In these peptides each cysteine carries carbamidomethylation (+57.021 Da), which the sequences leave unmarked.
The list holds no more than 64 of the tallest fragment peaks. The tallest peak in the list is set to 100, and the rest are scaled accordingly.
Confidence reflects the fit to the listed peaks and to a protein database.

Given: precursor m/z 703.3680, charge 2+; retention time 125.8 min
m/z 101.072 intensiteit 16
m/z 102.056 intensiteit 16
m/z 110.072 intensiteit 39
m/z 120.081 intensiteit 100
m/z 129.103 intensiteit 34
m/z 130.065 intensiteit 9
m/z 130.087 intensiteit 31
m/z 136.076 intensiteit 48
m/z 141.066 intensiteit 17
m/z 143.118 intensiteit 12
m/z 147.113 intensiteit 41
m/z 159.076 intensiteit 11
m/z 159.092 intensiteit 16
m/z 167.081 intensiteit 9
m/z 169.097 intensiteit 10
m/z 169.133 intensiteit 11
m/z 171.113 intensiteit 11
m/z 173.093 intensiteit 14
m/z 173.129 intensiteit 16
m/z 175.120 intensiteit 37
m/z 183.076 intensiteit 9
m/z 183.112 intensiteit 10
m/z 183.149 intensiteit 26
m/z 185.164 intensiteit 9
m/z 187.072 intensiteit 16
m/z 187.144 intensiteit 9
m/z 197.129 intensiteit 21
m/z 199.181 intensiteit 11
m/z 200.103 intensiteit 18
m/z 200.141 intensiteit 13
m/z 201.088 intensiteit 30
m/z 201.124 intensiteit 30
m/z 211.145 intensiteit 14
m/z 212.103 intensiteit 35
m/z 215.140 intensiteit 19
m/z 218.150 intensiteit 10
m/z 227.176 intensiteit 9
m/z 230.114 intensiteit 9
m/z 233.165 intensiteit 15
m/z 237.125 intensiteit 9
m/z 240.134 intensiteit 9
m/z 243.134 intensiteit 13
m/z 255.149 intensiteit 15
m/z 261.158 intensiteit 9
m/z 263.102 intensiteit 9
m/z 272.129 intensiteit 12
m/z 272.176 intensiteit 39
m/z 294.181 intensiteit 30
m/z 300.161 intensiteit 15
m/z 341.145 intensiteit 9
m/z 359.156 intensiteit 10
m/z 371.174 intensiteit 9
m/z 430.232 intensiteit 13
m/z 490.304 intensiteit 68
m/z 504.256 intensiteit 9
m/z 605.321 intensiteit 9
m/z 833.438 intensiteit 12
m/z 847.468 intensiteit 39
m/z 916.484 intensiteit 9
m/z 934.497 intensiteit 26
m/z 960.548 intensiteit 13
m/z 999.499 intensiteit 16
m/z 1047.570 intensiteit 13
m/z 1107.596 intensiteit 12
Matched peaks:
y1	147.113
y2	294.181
y4	490.304
y5	605.321
y7	833.438
y8	934.497
y9	1047.570
b2	159.076
b3	230.114
b4	359.156
y1-H2O	129.103
y1-NH3	130.087
y8-H2O	916.484
b2-H2O	141.066
b3-H2O	212.103
b4-H2O	341.145
immonium E	102.056
immonium F	120.081
Proposed peptide: GTAELTDIDPVFK (99%)
PTMs: none; Calculated mass: 1404.7137 Da; Precursor error: +5.5 ppm; Intensity explained: 39%; Bonds covered: 9 of 12; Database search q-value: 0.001; Protein: Transthyretin-like family protein (ttr-45, Q2EEM8); Position in protein: 71-83; Species: Caenorhabditis elegans

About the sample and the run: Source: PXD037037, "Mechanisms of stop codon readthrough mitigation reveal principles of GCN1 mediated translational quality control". The study's record names Caenorhabditis elegans and Homo sapiens. The protein sample was treated with trypsin for digestion. Setup: Q Exactive HF, HCD.